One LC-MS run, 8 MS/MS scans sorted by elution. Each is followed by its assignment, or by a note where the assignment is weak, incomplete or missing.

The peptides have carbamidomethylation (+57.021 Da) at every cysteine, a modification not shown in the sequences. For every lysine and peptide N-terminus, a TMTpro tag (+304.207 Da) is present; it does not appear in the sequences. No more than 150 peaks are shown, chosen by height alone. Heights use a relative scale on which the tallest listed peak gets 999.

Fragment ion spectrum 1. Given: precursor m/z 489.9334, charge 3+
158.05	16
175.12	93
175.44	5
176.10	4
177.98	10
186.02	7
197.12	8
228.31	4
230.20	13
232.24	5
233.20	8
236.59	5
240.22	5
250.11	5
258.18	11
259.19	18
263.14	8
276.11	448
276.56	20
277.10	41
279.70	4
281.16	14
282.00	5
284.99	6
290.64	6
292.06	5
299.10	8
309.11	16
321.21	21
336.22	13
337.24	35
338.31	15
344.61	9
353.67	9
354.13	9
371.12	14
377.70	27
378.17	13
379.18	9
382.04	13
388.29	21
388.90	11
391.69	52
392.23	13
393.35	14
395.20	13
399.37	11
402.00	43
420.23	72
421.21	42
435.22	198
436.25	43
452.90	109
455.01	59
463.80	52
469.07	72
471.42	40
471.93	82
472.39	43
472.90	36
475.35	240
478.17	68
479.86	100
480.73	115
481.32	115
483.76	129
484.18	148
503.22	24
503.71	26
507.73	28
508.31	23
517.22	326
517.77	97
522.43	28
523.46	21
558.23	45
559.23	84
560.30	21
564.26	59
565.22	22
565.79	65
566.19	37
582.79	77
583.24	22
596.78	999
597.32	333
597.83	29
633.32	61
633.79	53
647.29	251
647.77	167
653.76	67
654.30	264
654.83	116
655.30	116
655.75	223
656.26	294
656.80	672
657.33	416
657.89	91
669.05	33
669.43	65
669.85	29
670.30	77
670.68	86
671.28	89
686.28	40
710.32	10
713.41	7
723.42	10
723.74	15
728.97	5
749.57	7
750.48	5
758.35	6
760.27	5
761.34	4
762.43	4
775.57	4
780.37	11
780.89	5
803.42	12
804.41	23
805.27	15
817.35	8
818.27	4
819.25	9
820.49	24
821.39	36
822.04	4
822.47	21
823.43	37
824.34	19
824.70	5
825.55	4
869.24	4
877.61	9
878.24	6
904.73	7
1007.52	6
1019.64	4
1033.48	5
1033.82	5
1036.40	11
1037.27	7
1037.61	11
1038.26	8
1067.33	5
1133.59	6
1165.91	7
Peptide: RLNSEEPYR
Confidence: fair
What each peak is:
175.12 → y_1
388.29 → b_4^2+
435.22 → y_3
436.25 → y_3 iso1
452.90 → b_5^2+
484.18 → precursor-H2O^3+
517.22 → b_6^2+
564.26 → y_4
565.22 → y_4 iso1
565.79 → b_7^2+
647.29 → b_8^2+
671.28 → b_3-NH3

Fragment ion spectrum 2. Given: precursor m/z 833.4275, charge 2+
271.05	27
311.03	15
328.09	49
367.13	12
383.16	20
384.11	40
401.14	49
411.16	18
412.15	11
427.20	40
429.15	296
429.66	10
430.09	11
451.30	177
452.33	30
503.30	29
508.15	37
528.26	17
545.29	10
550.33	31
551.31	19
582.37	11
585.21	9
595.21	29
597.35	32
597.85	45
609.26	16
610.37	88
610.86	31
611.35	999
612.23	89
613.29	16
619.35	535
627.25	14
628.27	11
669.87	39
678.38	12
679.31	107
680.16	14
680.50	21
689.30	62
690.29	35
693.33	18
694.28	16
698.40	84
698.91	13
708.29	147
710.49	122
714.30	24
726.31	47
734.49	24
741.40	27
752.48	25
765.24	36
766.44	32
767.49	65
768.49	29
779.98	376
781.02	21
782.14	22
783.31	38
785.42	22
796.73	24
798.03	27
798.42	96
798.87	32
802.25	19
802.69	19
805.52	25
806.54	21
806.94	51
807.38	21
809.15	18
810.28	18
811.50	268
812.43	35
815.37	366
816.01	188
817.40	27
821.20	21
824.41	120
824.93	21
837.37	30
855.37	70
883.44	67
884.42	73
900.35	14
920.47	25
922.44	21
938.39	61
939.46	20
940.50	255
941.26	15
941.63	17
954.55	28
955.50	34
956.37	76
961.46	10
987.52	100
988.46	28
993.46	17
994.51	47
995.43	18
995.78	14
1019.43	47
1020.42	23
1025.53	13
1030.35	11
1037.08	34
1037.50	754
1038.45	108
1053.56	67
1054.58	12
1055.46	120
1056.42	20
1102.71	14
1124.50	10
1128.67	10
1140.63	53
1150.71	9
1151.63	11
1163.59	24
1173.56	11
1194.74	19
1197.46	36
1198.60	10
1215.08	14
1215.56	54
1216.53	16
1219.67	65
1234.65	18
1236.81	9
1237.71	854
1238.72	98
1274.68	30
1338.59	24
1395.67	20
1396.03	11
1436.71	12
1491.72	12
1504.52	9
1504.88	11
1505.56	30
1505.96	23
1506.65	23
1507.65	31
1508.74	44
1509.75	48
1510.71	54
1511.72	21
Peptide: no peptide assigned

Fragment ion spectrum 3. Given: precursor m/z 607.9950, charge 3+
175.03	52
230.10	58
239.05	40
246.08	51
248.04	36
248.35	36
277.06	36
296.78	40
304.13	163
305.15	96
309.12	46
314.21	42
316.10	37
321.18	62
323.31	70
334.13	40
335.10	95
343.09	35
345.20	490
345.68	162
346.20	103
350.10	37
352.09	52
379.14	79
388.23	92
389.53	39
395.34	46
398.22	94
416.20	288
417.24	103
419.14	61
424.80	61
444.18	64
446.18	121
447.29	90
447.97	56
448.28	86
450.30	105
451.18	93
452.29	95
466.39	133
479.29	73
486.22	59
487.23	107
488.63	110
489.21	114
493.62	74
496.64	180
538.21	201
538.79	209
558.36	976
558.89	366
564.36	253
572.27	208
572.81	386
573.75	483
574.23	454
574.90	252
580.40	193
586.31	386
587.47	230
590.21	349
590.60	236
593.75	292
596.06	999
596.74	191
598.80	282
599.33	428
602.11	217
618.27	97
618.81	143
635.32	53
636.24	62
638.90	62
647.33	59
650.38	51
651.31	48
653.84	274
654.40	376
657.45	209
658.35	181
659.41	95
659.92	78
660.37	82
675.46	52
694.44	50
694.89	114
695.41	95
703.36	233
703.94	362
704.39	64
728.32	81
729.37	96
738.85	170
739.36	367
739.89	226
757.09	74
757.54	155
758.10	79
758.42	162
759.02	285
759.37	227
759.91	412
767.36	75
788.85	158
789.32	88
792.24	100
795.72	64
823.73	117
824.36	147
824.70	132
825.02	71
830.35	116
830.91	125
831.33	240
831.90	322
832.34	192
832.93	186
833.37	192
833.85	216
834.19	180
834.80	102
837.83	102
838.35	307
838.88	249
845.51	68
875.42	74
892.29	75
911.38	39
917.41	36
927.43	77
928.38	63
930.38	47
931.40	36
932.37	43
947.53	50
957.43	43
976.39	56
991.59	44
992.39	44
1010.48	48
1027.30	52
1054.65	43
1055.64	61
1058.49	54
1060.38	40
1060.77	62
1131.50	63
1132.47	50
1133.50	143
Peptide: no peptide assigned

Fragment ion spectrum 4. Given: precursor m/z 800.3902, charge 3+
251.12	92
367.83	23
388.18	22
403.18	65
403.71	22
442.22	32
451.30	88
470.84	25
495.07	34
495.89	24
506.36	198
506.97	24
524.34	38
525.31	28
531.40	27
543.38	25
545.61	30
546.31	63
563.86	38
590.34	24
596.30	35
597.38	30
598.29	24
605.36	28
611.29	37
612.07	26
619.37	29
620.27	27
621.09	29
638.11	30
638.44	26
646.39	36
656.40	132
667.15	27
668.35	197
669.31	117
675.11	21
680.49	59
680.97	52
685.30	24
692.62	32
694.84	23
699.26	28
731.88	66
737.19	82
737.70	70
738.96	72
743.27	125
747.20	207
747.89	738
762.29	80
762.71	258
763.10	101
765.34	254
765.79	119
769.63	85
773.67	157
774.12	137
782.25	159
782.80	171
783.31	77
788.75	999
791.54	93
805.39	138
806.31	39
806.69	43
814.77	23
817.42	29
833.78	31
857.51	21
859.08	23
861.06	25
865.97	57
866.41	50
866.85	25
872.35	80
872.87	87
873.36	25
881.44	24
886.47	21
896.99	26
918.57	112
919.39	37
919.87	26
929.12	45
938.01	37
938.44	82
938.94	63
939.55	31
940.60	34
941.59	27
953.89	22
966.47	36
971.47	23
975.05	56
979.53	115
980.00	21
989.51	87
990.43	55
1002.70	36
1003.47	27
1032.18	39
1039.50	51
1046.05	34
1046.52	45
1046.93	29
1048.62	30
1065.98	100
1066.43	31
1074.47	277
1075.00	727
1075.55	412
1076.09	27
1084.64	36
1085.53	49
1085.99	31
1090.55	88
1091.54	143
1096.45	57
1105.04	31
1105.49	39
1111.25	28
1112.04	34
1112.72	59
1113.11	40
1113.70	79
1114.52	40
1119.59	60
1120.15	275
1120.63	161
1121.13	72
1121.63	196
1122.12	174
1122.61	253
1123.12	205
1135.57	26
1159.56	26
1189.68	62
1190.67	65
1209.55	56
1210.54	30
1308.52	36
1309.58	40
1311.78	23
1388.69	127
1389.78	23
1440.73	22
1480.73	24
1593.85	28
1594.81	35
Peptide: unidentified

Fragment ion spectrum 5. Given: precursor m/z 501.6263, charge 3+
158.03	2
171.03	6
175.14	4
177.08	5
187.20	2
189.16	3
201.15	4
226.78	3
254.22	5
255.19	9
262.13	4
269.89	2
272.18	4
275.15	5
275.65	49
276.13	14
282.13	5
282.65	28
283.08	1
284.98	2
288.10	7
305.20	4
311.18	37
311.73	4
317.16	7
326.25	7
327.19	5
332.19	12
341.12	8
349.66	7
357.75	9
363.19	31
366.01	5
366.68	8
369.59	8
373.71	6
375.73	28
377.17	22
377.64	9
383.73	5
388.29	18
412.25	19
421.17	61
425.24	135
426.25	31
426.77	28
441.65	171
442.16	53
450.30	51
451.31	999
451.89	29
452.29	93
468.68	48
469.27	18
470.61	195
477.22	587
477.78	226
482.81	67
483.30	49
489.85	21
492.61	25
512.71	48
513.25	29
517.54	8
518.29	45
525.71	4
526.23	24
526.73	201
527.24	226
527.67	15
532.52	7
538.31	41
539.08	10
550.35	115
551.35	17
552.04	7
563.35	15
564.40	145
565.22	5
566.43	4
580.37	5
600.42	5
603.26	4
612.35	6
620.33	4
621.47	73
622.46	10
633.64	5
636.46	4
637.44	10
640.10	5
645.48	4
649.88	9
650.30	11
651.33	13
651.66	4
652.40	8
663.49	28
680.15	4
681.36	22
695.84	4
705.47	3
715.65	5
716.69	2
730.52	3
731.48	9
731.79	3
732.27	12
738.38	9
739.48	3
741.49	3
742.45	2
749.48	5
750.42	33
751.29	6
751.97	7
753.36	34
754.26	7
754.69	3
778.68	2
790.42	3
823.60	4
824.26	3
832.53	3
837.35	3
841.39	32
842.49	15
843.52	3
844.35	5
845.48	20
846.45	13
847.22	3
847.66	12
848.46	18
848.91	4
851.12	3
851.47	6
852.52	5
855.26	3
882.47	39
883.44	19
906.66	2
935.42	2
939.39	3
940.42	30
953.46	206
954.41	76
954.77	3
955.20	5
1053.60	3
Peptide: SSATVNTSK
Confidence: fair
What each peak is:
375.73 → b_5^2+
377.17 → y_4^2+
426.77 → y_5^2+
451.31 → y_1
477.22 → y_6^2+
483.30 → b_7^2+
512.71 → y_7^2+
527.24 → b_8^2+
538.31 → y_2
550.35 → b_3
551.35 → b_3 iso1
621.47 → y_3-H2O
622.46 → y_3-H2O iso1
750.42 → b_5
751.29 → b_5 iso1
753.36 → y_4
754.26 → y_4 iso1
953.46 → y_6
954.41 → y_6 iso1

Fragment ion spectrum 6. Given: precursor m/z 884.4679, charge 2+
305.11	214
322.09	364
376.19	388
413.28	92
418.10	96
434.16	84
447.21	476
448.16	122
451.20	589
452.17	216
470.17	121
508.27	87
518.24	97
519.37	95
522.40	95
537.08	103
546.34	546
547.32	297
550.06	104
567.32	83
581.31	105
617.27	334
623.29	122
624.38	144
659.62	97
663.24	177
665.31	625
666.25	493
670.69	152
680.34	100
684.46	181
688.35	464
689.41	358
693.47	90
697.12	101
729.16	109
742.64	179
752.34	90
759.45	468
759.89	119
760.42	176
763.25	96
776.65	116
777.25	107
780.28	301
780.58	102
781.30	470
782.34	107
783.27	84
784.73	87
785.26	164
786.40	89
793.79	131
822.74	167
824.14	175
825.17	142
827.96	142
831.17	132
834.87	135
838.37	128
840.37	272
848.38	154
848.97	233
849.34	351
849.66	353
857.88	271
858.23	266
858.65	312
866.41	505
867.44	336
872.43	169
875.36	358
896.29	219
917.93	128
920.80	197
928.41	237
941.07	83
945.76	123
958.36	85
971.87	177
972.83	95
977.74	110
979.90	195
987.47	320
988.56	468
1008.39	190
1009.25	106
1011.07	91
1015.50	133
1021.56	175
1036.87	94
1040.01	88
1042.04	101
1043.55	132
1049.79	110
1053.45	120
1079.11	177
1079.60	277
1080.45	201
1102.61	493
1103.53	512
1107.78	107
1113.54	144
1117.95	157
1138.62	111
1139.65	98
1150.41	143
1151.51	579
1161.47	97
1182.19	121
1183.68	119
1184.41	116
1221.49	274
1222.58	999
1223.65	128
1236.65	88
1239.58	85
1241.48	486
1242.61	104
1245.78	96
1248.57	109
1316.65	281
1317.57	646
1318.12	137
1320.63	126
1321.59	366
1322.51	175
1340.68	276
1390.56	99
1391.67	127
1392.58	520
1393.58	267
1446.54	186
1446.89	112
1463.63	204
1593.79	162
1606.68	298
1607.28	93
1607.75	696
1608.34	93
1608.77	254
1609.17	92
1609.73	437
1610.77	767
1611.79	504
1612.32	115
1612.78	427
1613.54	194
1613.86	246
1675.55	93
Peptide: no reliable match

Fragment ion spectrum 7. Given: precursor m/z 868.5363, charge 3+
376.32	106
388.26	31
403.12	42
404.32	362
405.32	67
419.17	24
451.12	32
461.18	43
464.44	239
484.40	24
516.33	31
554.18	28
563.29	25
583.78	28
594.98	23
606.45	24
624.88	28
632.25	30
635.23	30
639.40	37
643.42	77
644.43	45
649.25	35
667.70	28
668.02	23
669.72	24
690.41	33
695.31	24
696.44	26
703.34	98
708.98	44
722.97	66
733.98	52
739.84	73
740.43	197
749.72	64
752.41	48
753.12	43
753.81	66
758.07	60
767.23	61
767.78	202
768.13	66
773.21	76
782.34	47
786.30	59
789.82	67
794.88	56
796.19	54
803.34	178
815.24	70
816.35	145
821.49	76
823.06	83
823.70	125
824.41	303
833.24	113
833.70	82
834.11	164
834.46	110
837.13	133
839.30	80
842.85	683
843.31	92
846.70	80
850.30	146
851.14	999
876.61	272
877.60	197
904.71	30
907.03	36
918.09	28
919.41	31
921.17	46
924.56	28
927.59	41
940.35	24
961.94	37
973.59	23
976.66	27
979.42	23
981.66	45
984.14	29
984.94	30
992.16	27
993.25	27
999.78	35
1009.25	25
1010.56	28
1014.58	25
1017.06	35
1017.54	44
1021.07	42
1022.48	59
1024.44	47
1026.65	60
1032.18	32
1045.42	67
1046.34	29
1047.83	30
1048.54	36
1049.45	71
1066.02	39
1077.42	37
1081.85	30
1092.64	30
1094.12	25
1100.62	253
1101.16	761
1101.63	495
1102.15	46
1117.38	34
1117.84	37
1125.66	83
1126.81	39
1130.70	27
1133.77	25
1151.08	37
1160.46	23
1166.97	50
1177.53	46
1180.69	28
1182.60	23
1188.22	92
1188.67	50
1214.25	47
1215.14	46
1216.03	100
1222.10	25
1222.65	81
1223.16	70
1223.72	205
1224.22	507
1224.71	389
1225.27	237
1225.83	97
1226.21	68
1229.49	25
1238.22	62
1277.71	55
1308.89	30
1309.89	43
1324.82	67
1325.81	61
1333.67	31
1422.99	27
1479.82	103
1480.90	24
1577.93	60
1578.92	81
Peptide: VPAALNGVVGLKPTYGLVAR
Confidence: tentative
What each peak is:
376.32 → a_1
404.32 → b_1
405.32 → b_1 iso1
464.44 → b_7^2+
643.42 → b_4
740.43 → y_11^2+
876.61 → y_8
877.60 → y_8 iso1
927.59 → b_7
1026.65 → b_8
1101.16 → y_19^2+
1125.66 → b_9
1126.81 → b_9 iso1
1308.89 → y_9
1577.93 → y_12

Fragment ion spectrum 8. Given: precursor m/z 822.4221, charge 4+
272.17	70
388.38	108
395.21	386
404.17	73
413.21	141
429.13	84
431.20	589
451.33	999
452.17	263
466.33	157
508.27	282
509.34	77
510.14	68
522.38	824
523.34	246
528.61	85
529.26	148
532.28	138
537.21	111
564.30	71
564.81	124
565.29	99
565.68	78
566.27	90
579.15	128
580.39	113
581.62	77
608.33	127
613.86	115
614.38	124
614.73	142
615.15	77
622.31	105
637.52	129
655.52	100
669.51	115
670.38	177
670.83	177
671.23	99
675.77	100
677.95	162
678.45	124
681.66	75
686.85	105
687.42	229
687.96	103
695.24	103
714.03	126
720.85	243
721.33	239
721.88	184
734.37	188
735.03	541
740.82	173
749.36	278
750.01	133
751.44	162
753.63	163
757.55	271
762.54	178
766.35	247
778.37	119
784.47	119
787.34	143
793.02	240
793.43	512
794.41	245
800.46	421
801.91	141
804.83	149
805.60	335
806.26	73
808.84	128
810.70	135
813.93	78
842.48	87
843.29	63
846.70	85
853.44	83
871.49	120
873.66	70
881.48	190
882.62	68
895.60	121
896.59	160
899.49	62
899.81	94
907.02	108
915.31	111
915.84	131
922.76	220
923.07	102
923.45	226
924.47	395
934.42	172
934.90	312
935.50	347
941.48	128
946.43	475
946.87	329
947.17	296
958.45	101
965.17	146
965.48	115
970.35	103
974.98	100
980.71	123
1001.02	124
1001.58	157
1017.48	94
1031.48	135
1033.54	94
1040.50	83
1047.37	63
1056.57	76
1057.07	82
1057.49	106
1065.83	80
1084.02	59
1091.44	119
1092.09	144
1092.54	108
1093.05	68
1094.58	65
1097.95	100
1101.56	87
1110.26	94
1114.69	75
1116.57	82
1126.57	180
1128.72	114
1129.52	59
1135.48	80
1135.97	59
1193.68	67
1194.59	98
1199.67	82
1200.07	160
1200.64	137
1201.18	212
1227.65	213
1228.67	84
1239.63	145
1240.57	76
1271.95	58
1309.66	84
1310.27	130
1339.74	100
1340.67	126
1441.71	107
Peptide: no peptide assigned

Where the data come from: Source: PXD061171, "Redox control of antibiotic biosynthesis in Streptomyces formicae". The origin of the sample is Streptomyces formicae. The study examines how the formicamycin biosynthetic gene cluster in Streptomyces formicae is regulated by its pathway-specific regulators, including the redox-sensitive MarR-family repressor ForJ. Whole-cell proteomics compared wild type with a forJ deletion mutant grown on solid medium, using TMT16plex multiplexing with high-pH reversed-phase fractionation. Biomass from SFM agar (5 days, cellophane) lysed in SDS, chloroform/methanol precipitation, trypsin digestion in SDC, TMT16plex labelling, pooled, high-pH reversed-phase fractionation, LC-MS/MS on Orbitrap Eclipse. The enzyme used for digestion was trypsin. Acquisition details: instrument Orbitrap Eclipse, fragmentation CID. Fragment m/z values are accurate only to about 0.5.